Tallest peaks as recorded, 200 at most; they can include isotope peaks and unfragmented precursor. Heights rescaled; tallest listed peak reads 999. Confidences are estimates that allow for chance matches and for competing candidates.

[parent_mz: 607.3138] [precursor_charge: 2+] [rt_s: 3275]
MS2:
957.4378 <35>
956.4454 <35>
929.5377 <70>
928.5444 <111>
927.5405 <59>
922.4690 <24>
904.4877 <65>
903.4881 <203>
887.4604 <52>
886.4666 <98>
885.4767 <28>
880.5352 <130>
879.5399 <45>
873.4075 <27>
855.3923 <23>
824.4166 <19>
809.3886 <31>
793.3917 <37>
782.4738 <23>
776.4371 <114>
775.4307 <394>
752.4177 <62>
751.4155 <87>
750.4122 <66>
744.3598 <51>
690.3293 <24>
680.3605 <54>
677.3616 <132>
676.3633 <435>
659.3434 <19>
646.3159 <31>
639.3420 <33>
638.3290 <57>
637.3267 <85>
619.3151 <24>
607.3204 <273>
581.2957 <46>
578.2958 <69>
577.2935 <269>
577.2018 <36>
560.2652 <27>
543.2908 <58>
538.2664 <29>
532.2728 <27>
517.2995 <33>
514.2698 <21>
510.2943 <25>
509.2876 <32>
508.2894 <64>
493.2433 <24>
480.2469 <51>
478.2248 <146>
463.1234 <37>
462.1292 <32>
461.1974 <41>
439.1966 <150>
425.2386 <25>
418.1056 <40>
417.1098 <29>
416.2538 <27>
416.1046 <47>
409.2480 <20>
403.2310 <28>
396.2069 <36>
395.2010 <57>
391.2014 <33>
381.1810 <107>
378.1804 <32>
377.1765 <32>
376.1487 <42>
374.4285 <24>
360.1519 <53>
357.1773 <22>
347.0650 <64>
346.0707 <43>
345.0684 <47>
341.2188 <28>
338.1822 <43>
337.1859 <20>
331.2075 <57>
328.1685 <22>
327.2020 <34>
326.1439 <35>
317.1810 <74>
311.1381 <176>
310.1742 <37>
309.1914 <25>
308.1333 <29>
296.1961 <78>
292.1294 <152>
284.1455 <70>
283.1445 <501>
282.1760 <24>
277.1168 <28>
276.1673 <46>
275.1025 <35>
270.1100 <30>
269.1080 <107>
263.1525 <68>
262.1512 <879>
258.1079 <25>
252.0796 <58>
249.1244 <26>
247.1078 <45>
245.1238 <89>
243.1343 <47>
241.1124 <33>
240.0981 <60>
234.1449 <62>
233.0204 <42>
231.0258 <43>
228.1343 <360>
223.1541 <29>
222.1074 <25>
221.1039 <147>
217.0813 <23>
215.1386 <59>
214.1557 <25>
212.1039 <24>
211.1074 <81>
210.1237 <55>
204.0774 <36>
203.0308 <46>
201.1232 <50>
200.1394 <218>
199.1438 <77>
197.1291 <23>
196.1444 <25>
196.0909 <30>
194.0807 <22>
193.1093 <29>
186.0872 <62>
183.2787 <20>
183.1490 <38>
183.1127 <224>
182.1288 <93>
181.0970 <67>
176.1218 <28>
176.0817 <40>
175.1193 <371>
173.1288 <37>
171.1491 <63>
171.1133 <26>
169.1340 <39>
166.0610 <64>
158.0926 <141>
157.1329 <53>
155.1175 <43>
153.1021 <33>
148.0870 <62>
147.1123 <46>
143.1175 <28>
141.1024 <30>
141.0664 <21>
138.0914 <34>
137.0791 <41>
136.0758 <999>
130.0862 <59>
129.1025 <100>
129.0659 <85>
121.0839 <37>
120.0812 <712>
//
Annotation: 175.1193 = y1 +R, 262.1512 = y2 +S, 377.1765 = y3 +D, 478.2248 = y4 +T, 577.2935 = y5 +V, 676.3633 = y6 +V, 775.4307 = y7 +V, 903.4881 = y8 +Q, 311.1381 = b2 +FY, 439.1966 = b3 +Q, 538.2664 = b4 +V, 637.3267 = b5 +V, 158.0926 = y1-NH3, 245.1238 = y2-NH3, 360.1519 = y3-NH3, 461.1974 = y4-NH3, 560.2652 = y5-NH3, 659.3434 = y6-NH3, 885.4767 = y8-H2O, 886.4666 = y8-NH3, 619.3151 = b5-H2O, 283.1445 = a2, 171.1491 = int VV-CO, 173.1288 = int VT-CO, 183.1127 = int VT-H2O, 199.1438 = int VV, 200.1394 = int QV-CO, 201.1232 = int VT, 217.0813 = int TD, 228.1343 = int QV, 292.1294 = int YQ, 327.2020 = int QVV, 120.0812 = imm. F, 136.0758 = imm. Y, 121.0839 = imm. F+i, 137.0791 = imm. Y+i, 176.1218 = y1+i, 263.1525 = y2+i, 284.1455 = a2+i, 578.2958 = y5+i, 638.3290 = b5+i, 677.3616 = y6+i, 776.4371 = y7+i, 904.4877 = y8+i
ID: FYQVVVTDSR, 99%
PTMs: none
Molecular formula: C55H84N14O17
Mass error: -0.7 ppm
Protein match: Small ribosomal subunit protein bS16 (rpsP, B4EUW4)
Specificity: one end was not made by the enzyme
Residues the ladder does not order: F1-Y2

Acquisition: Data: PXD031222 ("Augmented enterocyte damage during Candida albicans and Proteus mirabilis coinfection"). The study's record names Candida albicans and Proteus mirabilis HI4320. Experimental condition: strain: HI4320; medium: KBM cell culture medium; treatment: none (unconditioned medium); time: 5 h. Proteolysis was carried out with trypsin. Acquisition was done on Q Exactive HF.